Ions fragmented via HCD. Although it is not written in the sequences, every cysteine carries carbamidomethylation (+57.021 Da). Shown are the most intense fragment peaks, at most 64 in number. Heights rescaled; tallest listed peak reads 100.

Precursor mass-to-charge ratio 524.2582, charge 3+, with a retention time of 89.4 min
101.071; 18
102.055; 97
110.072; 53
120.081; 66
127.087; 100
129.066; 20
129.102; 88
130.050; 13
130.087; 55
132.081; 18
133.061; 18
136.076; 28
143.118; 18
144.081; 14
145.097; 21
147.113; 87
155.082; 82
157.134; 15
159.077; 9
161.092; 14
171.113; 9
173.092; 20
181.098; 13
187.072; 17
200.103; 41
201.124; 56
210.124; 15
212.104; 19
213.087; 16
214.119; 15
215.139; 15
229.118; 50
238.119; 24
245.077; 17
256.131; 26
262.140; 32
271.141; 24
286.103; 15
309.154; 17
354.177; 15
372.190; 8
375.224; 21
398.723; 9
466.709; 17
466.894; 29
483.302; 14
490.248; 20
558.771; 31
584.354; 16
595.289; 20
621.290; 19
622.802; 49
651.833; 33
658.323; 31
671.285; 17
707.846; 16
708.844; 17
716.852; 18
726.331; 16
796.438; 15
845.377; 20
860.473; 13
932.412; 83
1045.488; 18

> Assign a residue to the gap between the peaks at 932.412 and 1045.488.
The peaks are 113.076 apart, matching leucine or isoleucine (L/I) with residue mass 113.084.

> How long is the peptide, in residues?
Residue count: 16.

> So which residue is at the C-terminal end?
K (lysine).

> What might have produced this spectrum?
GPTAGAAISSHMDIDK
Assignment confidence: 99%

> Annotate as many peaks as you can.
{"101.071": "AG-CO internal", "110.072": "immonium H", "127.087": "a(2)", "129.066": "AG internal", "129.102": "y(1)-H2O", "130.087": "y(1)-NH3", "145.097": "TA-CO internal", "147.113": "y(1)", "155.082": "b(2)", "173.092": "TA internal", "200.103": "AGA internal", "201.124": "IS internal", "229.118": "DI internal", "238.119": "b(3)-H2O", "256.131": "b(3)", "262.140": "y(2)", "271.141": "AGAA internal", "309.154": "b(4)-H2O", "375.224": "y(3)", "466.709": "y(8)²⁺", "490.248": "y(4)", "558.771": "y(10)²⁺", "621.290": "y(5)", "622.802": "y(12)²⁺", "658.323": "y(13)²⁺", "708.844": "y(14)²⁺", "845.377": "y(7)", "932.412": "y(8)", "1045.488": "y(9)"}

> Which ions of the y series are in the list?
y1, y2, y3, y4, y5, y7, y8, y9, y10, y12, y13 and y14.

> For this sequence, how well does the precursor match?
The deviation from the calculated m/z of 524.2558 is +4.5 ppm.

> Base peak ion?
What appears at m/z 127.087 is a(2), namely the first 2 residues (GP), charge 1+, minus CO.

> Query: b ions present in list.
b2 and b3.